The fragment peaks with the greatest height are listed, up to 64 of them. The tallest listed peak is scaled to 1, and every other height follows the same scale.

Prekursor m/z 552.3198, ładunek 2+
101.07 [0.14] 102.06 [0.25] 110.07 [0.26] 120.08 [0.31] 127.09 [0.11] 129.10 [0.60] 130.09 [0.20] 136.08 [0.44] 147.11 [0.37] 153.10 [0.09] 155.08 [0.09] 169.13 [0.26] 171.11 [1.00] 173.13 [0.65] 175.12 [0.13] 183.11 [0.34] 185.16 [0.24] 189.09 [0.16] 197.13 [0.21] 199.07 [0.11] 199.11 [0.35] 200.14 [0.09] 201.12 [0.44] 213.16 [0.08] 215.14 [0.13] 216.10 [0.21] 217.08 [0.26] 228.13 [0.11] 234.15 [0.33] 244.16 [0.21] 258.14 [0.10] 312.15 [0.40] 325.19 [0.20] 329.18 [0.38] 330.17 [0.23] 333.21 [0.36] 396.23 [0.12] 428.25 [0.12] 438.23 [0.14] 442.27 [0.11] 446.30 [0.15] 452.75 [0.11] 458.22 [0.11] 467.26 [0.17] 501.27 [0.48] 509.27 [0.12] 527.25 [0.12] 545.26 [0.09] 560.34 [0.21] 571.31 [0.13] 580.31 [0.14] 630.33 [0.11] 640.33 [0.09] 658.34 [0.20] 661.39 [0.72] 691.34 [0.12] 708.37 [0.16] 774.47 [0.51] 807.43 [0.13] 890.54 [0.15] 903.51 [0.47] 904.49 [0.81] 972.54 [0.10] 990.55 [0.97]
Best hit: ISEITNIVSK, confident
Formula: C48H86N12O17 | Calculated monoisotopic mass: 1102.6234 Da | Matched intensity: 59% | Bonds covered: 9 of 9 | Species: Homo sapiens | Neutral mass: 1102.625 Da
Fragment assignments:
101.07 [0.14][unknown] 102.06 [0.25][E immonium] 110.07 [0.26][unknown] 120.08 [0.31][unknown] 127.09 [0.11][unknown] 129.10 [0.60][y1-H2O] 130.09 [0.20][y1-NH3] 136.08 [0.44][unknown] 147.11 [0.37][y1] 153.10 [0.09][unknown] 155.08 [0.09][unknown] 169.13 [0.26][unknown] 171.11 [1.00][unknown] 173.13 [0.65][a2] 175.12 [0.13][unknown] 183.11 [0.34][b2-H2O] 185.16 [0.24][int(IV-CO)] 189.09 [0.16][int(SE-CO)] 197.13 [0.21][int(IT-H2O)] 199.07 [0.11][int(SE-H2O)] 199.11 [0.35][unknown] 200.14 [0.09][int(NI-CO)] 201.12 [0.44][b2] 213.16 [0.08][int(IV)] 215.14 [0.13][int(IT)] 216.10 [0.21][int(TN)] 217.08 [0.26][int(SE)] 228.13 [0.11][int(NI)] 234.15 [0.33][y2] 244.16 [0.21][unknown] 258.14 [0.10][unknown] 312.15 [0.40][b3-H2O] 325.19 [0.20][unknown] 329.18 [0.38][int(ITN)] 330.17 [0.23][b3] 333.21 [0.36][y3] 396.23 [0.12][unknown] 428.25 [0.12][int(TNIV)] 438.23 [0.14][unknown] 442.27 [0.11][int(ITNI)] 446.30 [0.15][y4] 452.75 [0.11][unknown] 458.22 [0.11][int(EITN)] 467.26 [0.17][unknown] 501.27 [0.48][unknown] 509.27 [0.12][unknown] 527.25 [0.12][unknown] 545.26 [0.09][unknown] 560.34 [0.21][y5] 571.31 [0.13][unknown] 580.31 [0.14][unknown] 630.33 [0.11][unknown] 640.33 [0.09][b6-H2O] 658.34 [0.20][b6] 661.39 [0.72][y6] 691.34 [0.12][unknown] 708.37 [0.16][unknown] 774.47 [0.51][y7] 807.43 [0.13][unknown] 890.54 [0.15][unknown] 903.51 [0.47][y8] 904.49 [0.81][unknown] 972.54 [0.10][y9-H2O] 990.55 [0.97][y9]

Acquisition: Species listed for the study: Homo sapiens and Mycobacterium tuberculosis H37Rv. Experimental condition: material: exhaled breath condensate; extract: total protein, trypsin digest. The proteins had been digested by trypsin. Data acquired on Q Exactive HF-X.